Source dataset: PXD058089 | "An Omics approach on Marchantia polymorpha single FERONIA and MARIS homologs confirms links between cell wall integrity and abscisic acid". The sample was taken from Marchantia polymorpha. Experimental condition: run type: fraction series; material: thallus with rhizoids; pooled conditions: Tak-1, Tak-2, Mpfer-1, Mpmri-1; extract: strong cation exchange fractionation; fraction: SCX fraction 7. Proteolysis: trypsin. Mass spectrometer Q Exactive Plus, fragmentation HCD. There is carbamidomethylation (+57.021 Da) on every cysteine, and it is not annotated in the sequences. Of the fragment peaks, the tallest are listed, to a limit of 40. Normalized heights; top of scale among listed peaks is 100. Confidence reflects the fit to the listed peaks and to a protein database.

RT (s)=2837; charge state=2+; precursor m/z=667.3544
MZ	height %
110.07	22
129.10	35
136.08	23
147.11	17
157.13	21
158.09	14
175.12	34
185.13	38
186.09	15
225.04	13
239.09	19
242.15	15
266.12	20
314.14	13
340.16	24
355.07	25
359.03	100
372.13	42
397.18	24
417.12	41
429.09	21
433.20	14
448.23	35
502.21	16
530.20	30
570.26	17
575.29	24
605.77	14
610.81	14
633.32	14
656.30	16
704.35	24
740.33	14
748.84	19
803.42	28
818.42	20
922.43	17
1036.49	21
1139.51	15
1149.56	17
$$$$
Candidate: IALAM[+15.9949]VEDAEKK
Conf.: fairly confident, 90%
Modifications: oxidation on M5; Molecular formula: C57H100N14O20S; Monoisotopic mass: 1332.6959 Da; Explained intensity: 20%; Backbone bonds with an ion: 5 of 11; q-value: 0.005
Ions assigned:
129.10,y1-H2O
147.11,y1
157.13,a2
185.13,b2
575.29,y10++
610.81,y11++
818.42,y7
1036.49,y9